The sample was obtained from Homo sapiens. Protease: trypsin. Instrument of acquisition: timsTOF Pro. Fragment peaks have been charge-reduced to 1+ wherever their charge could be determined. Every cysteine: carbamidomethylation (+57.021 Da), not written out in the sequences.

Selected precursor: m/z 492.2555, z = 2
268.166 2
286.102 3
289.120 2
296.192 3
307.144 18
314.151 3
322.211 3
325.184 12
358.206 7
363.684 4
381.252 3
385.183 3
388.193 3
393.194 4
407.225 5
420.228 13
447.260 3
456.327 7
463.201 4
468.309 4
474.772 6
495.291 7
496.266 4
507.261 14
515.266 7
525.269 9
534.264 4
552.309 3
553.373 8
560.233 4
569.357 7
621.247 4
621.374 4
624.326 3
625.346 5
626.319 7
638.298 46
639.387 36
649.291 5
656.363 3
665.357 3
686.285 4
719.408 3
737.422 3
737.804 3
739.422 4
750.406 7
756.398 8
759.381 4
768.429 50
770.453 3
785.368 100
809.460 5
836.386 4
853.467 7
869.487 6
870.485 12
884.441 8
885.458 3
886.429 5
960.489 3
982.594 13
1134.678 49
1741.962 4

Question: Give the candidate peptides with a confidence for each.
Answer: VVFMSLCK
Estimated confidence: 99%
Other candidates: none

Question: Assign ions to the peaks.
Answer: 307.14 -> y2, 393.19 -> y6++, 420.23 -> y3, 507.26 -> y4, 638.30 -> y5, 785.37 -> y6, 884.44 -> y7

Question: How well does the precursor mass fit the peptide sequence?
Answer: The calculated m/z is 492.2563, so the error is -1.6 ppm.

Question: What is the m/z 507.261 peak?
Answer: m/z 507.261 is due to y4, that is, the last 4 residues (SLCK), charge 1+.